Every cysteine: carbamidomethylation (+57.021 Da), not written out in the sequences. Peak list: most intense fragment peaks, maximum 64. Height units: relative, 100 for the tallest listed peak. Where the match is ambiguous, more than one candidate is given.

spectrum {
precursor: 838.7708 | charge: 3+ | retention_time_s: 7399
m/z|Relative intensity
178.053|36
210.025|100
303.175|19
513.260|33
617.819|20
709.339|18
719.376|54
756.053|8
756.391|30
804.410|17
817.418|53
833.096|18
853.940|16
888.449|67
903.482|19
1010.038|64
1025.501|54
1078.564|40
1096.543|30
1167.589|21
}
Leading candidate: MVQHGGVVVGVNGLAAHAGNTLEQR, firm
Mods: none | Chemical formula: C106H176N36O33S | Mass error: -0.6 ppm | Bonds covered: 12 of 24 | Protein's organism: Pseudomonas putida
Fragment matches: 303.175 = y2+, 817.418 = y7+, 888.449 = y8+, 1025.501 = y9+, 513.260 = y9++, 1096.543 = y10+, 1167.589 = y11+, 804.410 = y16++, 853.940 = y17++, 903.482 = y18++, 1010.038 = y21++, 1078.564 = y22++, 719.376 = y22+++, 709.339 = b7+, 617.819 = b13++, 833.096 = p-NH3+++

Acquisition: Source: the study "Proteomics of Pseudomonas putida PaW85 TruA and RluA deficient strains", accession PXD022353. Taxonomy: Pseudomonas putida KT2440. Experimental condition: strain: PaW85 (KT2440 isogenic); material: whole cells; genotype: rluA deletion; medium: M9 glucose + casamino acids; time: mid-log phase. Digestion of the proteins employed trypsin. The instrument was LTQ Orbitrap XL.